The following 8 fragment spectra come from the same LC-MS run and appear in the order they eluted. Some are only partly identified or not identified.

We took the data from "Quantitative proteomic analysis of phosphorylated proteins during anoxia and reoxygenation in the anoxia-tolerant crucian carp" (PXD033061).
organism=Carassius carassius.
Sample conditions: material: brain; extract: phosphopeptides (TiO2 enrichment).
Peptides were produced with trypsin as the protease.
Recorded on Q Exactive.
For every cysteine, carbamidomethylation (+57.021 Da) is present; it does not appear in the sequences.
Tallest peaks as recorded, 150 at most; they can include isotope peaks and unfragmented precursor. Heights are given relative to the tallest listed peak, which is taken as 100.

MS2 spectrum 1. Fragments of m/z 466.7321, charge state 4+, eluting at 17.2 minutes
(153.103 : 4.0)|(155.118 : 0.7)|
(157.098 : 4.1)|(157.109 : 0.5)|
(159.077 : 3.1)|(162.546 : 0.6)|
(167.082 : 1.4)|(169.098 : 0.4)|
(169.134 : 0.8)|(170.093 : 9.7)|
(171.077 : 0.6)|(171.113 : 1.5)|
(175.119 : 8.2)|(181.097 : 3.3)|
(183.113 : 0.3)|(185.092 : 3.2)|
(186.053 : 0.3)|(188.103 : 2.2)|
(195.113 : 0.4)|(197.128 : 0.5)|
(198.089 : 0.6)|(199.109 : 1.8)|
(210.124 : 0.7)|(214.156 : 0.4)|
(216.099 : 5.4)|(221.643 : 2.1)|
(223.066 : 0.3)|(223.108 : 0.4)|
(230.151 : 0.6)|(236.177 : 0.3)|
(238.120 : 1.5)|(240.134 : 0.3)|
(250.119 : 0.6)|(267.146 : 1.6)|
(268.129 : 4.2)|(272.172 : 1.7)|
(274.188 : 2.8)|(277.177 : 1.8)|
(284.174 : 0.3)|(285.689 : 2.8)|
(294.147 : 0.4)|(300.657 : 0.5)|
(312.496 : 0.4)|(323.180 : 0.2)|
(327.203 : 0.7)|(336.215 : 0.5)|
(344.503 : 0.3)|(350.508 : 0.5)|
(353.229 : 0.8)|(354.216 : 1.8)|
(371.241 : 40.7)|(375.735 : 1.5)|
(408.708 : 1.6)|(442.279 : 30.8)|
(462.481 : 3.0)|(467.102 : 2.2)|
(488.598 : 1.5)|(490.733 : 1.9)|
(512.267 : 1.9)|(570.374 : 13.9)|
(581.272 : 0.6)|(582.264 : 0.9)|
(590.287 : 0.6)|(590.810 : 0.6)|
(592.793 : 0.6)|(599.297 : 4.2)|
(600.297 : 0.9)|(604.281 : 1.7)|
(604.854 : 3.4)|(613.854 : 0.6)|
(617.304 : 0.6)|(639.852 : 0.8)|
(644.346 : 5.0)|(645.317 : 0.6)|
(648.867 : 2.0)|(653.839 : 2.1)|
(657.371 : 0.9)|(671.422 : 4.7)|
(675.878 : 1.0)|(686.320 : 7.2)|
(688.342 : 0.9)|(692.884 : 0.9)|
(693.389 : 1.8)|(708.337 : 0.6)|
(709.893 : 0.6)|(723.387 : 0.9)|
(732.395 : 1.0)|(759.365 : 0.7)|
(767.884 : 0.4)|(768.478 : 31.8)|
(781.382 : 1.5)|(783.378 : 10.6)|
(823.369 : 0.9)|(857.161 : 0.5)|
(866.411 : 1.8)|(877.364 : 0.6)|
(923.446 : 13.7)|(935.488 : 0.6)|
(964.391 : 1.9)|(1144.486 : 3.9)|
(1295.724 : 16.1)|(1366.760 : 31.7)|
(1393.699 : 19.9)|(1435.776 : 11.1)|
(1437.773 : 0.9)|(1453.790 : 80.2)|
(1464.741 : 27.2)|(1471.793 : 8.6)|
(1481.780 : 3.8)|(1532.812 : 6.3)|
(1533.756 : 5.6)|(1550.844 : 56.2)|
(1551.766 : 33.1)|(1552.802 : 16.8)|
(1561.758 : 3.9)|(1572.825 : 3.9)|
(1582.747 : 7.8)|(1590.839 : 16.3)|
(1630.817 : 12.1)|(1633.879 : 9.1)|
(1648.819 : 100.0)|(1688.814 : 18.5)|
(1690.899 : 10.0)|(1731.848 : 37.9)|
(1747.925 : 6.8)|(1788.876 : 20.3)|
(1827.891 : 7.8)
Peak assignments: 175.119 is y1 +R | 274.188 is y2 +V | 371.241 is y3 +P | 442.279 is y4 +A | 221.643 is y4^2+ | 570.374 is y5 +K | 285.689 is y5^2+ | 671.422 is y6 +T | 336.215 is y6^2+ | 768.478 is y7 +P | 312.496 is y8^3+ +S[Phospho] | 350.508 is y9^3+ +N | 653.839 is y11^2+ +TR | 1393.699 is y12 +S | 1464.741 is y13 +A | 1551.766 is y14 +S | 1648.819 is y15 +P | 216.099 is b3 +GGT | 157.109 is y1-18 | 353.229 is y3-18 | 354.216 is y3-17 | 277.177 is y5-17^2+ | 375.735 is y7-18^2+ | 604.854 is y11-98^2+ | 1295.724 is y12-98 | 688.342 is y12-18^2+ | 1366.760 is y13-98 | 1453.790 is y14-98 | 1533.756 is y14-18 | 1550.844 is y15-98 | 1630.817 is y15-18 | 1731.848 is y16-18 | 1788.876 is y17-18 | 198.089 is b3-18 | 188.103 is a3 | 462.481 is parent-17^4+ | 157.098 is internal-PS-28 | 159.077 is internal-GT | 167.082 is internal-PS-18 | 169.098 is internal-AP | 169.134 is internal-PV-28 | 171.113 is internal-TP-28 | 181.097 is internal-TP-18 | 185.092 is internal-PS | 197.128 is internal-PV | 199.109 is internal-TP | 230.151 is internal-TK | 327.203 is internal-PTK
Match: GGTPSASTRNS[Phospho]PTKAPVR (prob. 0.80); else GGTPSAST[Phospho]RNSPTKAPVR (prob. 0.15)
Same sequence; the site is what is uncertain.

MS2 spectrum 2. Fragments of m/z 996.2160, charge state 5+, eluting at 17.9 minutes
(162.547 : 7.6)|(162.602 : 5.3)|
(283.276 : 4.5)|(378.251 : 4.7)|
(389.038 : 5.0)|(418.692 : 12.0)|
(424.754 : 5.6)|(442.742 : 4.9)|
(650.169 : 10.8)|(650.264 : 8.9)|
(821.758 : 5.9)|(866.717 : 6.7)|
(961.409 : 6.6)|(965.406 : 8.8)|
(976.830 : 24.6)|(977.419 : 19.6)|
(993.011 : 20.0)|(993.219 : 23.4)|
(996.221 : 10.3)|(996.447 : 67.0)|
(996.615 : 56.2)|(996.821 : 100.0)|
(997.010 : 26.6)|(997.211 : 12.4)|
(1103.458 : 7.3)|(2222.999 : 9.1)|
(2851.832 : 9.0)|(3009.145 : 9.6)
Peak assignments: no ion series assigned
Match: unknown

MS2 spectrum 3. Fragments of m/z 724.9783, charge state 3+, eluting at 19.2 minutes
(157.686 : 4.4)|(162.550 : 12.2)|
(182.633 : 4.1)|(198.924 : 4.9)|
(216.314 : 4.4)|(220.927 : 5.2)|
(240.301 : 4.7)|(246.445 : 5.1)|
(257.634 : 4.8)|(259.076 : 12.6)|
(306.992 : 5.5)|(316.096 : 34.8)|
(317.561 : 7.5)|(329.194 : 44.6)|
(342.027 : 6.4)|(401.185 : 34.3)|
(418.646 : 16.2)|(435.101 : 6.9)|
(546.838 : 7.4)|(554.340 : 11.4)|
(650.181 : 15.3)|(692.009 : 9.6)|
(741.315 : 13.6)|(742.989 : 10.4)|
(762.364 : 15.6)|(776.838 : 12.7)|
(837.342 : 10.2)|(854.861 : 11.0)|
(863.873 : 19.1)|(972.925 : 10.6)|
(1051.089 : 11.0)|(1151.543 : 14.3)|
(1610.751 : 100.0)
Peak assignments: 329.194 is y3 +PGR | 554.340 is y5 +PK | 1151.543 is y10 | 741.315 is y13^2+ +NTD | 776.838 is y14^2+ +A | 863.873 is y16^2+ +SS | 854.861 is y16-18^2+ | 259.076 is b2-18 | 316.096 is b3-18
Match: EM[Oxidation]GISSANTDNTQSS[Phospho]PKPGR (prob. 0.60); else EM[Oxidation]GISSANTDNTQS[Phospho]SPKPGR (prob. 0.15); else EM[Oxidation]GISSANTDNT[Phospho]QSSPKPGR (prob. 0.05); else another sequence or form (prob. 0.20)
Same sequence; the site is what is uncertain.

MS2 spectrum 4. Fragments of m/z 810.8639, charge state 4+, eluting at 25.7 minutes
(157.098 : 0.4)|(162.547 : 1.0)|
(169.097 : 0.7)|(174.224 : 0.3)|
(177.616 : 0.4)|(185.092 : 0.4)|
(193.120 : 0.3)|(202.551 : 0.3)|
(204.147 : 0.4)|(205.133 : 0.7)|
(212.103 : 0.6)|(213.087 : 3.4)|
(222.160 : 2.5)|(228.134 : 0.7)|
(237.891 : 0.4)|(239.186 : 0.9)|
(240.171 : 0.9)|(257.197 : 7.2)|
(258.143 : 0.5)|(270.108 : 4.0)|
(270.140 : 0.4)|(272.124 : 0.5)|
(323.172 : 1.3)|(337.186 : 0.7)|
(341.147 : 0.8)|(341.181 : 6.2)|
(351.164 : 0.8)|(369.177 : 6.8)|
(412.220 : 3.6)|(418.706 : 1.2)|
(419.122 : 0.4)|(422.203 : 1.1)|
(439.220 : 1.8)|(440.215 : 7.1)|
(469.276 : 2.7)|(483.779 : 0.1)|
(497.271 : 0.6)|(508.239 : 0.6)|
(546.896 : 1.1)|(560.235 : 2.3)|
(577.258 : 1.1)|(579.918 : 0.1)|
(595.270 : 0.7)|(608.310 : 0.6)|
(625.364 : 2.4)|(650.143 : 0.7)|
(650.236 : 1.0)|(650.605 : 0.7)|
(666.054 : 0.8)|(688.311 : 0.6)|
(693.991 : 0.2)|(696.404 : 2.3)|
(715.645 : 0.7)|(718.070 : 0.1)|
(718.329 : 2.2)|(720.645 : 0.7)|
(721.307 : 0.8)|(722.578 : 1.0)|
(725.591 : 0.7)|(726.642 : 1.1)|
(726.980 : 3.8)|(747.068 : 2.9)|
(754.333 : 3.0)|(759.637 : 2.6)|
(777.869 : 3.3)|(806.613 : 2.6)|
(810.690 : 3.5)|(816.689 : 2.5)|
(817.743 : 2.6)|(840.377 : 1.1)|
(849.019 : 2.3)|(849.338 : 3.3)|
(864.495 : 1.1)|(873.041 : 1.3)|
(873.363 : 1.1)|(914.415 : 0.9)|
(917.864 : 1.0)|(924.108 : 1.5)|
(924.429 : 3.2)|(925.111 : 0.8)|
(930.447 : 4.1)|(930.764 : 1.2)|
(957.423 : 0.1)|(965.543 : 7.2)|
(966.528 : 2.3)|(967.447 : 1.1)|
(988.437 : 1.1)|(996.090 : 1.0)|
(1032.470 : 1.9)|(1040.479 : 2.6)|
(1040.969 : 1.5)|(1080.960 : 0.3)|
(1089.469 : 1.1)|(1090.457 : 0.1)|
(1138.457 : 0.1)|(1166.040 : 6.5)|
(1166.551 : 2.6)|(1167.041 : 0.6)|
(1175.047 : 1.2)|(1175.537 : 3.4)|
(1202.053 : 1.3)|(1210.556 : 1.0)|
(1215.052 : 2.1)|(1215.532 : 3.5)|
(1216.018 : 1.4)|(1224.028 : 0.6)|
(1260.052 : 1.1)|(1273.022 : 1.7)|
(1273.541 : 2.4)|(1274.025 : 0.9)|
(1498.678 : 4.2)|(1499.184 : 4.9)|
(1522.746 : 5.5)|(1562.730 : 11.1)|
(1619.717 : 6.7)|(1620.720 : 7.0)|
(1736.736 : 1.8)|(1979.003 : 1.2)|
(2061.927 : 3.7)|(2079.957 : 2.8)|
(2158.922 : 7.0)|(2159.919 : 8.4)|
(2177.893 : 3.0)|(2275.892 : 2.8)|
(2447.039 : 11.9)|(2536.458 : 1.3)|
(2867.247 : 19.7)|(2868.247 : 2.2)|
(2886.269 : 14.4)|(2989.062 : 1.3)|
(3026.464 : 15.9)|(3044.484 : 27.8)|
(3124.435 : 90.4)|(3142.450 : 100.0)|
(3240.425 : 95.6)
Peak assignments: 439.220 is y3 +YEK | 849.338 is y15^2+ | 917.864 is y16^2+ +H | 2275.892 is y20 | 1138.457 is y20^2+ | 1273.022 is y23^2+ +PAT | 849.019 is y23^3+ | 257.197 is b2 +KK | 469.276 is b4 +PD | 157.098 is b4^3+ | 625.364 is b6 +GV | 696.404 is b7 +A | 864.495 is b9 +PA | 965.543 is b10 +T | 258.143 is y2-18 | 508.239 is y4-98 | 595.270 is y5-98 | 1736.736 is y16-98 | 1089.469 is y20-98^2+ | 2447.039 is y23-98 | 1224.028 is y23-98^2+ | 2886.269 is y28-98 | 239.186 is b2-18 | 240.171 is b2-17 | 1498.678 is b29-98^2+ | 806.613 is parent-17^4+ | 1620.720 is parent^2+ | 3240.425 is parent | 1499.184 is b29-98^2+ isotope
Match: KKPDGVAPATPNTEHAGQPGDRGS[Phospho]VSS[Phospho]YEK (prob. 0.35); else KKPDGVAPATPNTEHAGQPGDRGS[Phospho]VS[Phospho]SYEK (prob. 0.25); else KKPDGVAPATPNTEHAGQPGDRGSVS[Phospho]S[Phospho]YEK (prob. 0.25); else another sequence or form (prob. 0.15)
Same sequence; the site is what is uncertain.

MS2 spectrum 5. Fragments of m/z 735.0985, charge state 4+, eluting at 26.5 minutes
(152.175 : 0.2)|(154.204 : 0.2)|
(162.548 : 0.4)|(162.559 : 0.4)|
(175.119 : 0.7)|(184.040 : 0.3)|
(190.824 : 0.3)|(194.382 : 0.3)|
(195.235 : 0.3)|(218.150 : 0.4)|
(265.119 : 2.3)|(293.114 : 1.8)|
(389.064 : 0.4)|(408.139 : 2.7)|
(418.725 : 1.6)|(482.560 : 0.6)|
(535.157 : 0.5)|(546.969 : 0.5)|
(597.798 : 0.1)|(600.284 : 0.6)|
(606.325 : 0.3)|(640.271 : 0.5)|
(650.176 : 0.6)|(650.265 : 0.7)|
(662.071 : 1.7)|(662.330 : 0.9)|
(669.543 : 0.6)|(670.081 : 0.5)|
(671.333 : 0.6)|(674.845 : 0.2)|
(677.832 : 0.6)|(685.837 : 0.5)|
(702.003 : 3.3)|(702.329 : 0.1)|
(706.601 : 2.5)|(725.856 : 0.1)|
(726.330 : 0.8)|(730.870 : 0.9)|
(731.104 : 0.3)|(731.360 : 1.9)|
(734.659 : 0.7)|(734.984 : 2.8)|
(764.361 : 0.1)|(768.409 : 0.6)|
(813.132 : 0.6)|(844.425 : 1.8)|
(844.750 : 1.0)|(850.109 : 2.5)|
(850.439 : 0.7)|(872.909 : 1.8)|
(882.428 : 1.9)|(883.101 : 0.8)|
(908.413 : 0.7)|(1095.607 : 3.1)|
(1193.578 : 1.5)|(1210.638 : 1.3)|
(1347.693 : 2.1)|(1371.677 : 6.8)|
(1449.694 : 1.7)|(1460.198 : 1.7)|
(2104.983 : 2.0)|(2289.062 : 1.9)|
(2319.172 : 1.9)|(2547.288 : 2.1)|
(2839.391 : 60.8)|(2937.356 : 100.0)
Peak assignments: no ion series assigned
Match: no confident match

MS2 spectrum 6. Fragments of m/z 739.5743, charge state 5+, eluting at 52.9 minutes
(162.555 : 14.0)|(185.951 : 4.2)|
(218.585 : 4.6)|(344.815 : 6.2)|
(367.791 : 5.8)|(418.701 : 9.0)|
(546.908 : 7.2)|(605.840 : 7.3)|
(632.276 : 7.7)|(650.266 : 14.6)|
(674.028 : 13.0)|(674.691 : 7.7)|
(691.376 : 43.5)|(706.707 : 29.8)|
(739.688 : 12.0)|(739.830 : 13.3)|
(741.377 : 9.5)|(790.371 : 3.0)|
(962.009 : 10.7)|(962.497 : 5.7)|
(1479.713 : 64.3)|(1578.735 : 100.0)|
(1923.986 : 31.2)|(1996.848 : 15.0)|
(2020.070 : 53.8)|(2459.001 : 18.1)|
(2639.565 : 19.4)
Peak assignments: no ion series assigned
Match: no peptide assigned

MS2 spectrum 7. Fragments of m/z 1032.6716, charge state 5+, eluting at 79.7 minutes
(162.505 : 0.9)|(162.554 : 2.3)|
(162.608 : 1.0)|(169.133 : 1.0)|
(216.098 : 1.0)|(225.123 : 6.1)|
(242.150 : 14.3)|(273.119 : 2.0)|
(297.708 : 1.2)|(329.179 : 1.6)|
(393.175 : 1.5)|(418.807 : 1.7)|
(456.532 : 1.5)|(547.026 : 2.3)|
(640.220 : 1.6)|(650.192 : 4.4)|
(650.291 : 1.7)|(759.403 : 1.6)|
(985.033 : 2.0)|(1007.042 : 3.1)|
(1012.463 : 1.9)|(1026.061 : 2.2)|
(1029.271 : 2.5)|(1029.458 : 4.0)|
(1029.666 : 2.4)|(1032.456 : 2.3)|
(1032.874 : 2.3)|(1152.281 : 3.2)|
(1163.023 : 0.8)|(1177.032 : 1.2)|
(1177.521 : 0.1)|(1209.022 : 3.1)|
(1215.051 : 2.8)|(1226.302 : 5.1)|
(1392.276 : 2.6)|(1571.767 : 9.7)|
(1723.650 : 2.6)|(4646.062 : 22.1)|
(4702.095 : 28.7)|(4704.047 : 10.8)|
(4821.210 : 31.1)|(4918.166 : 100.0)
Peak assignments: no ion series assigned
Match: no peptide assigned

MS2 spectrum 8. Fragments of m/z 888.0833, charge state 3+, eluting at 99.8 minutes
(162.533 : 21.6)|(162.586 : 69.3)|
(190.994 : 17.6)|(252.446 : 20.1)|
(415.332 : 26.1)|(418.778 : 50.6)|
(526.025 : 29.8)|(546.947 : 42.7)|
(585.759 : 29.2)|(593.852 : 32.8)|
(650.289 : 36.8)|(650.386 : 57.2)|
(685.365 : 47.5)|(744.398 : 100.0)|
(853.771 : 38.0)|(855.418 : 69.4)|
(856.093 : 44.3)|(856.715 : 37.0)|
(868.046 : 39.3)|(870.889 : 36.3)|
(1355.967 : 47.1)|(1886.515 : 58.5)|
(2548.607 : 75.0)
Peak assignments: no ion series assigned
Match: no reliable match